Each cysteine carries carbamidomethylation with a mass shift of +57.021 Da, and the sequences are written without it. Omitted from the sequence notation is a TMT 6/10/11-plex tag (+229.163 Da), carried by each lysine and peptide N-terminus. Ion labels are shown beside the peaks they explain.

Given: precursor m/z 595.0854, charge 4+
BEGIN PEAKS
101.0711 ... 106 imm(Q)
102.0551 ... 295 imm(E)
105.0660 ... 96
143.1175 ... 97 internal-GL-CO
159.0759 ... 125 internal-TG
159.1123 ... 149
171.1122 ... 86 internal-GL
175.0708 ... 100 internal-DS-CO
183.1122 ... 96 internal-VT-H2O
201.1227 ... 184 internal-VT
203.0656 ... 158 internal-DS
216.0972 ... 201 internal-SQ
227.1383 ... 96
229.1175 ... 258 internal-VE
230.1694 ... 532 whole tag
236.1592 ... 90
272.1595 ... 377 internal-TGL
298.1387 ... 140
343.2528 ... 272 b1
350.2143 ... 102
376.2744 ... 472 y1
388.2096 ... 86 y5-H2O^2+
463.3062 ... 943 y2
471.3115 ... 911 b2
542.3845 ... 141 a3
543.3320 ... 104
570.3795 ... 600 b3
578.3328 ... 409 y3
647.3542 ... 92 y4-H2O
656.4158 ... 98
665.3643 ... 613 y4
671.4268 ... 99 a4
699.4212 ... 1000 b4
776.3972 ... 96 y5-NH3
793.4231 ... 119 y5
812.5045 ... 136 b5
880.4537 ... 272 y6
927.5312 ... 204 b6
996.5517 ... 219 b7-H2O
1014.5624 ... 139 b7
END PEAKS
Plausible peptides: {"LQVELDSVTGLLSQSDSK": "99%"}
Calculated monoisotopic mass: 2376.3154 Da
Error: -1.2 ppm
Intensity explained: 92%
Bond coverage: 13 of 17
Species: Mus musculus

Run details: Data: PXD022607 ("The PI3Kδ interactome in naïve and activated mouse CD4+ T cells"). Source species: Mus musculus. Conditions of this sample: material: CD4+ T cell blasts; extract: streptavidin affinity purification; mixed: p110δ-AviTag vs control pull-down, unstimulated vs TCR-stimulated. The digestion used trypsin. Instrument = Q Exactive Plus; fragmentation = HCD.